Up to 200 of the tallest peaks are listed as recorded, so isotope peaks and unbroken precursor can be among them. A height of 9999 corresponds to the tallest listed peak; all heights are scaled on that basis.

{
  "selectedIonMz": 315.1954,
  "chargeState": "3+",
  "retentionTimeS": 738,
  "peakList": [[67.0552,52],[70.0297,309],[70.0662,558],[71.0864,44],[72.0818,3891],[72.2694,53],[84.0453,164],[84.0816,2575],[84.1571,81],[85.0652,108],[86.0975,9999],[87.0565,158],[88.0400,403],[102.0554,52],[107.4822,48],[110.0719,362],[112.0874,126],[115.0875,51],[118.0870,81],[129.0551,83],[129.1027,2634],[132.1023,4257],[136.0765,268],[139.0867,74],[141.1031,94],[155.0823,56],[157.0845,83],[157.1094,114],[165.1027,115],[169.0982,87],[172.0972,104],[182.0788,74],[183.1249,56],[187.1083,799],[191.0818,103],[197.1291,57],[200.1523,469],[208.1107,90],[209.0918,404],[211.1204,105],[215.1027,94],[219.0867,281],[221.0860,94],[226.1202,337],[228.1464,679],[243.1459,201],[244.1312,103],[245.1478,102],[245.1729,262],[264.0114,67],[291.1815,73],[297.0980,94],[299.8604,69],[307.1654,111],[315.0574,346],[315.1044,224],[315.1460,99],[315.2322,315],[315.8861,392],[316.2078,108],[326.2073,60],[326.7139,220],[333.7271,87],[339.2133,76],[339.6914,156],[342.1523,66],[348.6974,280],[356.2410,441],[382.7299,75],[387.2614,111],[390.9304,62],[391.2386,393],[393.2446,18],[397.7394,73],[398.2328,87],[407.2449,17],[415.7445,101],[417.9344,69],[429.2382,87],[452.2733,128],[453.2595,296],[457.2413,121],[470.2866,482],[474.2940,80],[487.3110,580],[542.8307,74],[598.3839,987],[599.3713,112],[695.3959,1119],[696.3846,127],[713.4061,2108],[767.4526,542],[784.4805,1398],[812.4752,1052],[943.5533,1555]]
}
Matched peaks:
132.1023 y1+
474.2940 y4+
228.1464 b2+
356.2410 b3+
470.2866 b4+
598.3839 b5+
713.4061 b6+
812.4752 b7+
211.1204 b2-NH3+
339.2133 b3-NH3+
452.2733 b4-H2O+
453.2595 b4-NH3+
291.1815 b5-NH3++
695.3959 b6-H2O+
696.3846 b6-NH3+
348.6974 b6-NH3++
397.7394 b7-H2O++
398.2328 b7-NH3++
200.1523 a2+
784.4805 a7+
187.1083 int(DV-CO)
215.1027 int(DV)
243.1459 int(KN)
244.1312 int(KD)
457.2413 int(NKDV)
72.0818 imm(V)
84.0816 imm(K-NH3)
86.0975 imm(L/I)
87.0565 imm(N)
88.0400 imm(D)
112.0874 imm(R-NH3)
Ranked matches: {"RAKNKDVL": "99%"}
Formula: C40H74N14O12; Error: +3.5 ppm; Intensity explained: 70%; Bond coverage: 6 of 7; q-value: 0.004; From protein: Sorting nexin-6 (SNX6, Q9UNH7); Protein positions: 331-338; Species: Homo sapiens; Order not fixed by the main ion series: R1-A2

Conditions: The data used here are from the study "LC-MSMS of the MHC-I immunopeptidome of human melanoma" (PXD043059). Source species: Homo sapiens. Sample details: extract: MHC class I immunoprecipitated peptides. No enzymatic digestion preceded the measurement of these peptides. Instrument = orbitrap.